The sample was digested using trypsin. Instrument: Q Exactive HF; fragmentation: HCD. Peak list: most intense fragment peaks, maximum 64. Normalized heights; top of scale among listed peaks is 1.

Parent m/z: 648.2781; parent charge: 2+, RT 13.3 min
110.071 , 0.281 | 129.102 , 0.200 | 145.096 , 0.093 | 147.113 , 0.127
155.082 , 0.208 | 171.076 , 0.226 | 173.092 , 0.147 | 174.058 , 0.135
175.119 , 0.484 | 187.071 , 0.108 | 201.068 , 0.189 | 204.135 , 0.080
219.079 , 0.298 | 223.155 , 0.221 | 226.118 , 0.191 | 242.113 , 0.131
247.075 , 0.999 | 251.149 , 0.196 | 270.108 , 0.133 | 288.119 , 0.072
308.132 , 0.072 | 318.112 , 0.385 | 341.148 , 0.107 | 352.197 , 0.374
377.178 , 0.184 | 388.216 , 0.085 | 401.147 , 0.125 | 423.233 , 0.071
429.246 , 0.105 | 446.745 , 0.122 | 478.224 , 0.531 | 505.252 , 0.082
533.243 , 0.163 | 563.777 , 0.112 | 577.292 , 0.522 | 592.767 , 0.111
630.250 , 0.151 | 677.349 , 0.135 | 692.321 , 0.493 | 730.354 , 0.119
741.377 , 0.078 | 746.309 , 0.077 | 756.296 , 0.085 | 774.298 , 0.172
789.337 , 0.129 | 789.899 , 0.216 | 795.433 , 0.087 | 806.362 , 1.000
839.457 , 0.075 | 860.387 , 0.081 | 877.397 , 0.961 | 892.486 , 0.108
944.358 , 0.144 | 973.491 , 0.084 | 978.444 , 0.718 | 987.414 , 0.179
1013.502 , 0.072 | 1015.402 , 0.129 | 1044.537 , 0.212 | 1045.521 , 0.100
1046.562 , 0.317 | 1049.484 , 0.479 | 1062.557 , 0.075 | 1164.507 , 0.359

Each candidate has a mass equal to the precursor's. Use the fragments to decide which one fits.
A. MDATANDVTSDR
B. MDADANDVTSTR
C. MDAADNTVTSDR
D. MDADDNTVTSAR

Best fit: A

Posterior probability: 0.99
Explained peaks: 175.119 = y1 +R, 377.178 = y3 +SD, 478.224 = y4 +T, 577.292 = y5 +V, 692.321 = y6 +D, 806.362 = y7 +N, 877.397 = y8 +A, 978.444 = y9 +T, 1049.484 = y10 +A, 1164.507 = y11 +D, 247.075 = b2 +MD, 318.112 = b3 +A, 789.337 = y7-NH3, 401.147 = b4-H2O, 219.079 = a2, 145.096 = internal-AT-CO, 155.082 = internal-AT-H2O, 173.092 = internal-AT, 187.071 = internal-DA, 270.108 = internal-DAT-H2O, 288.119 = internal-DAT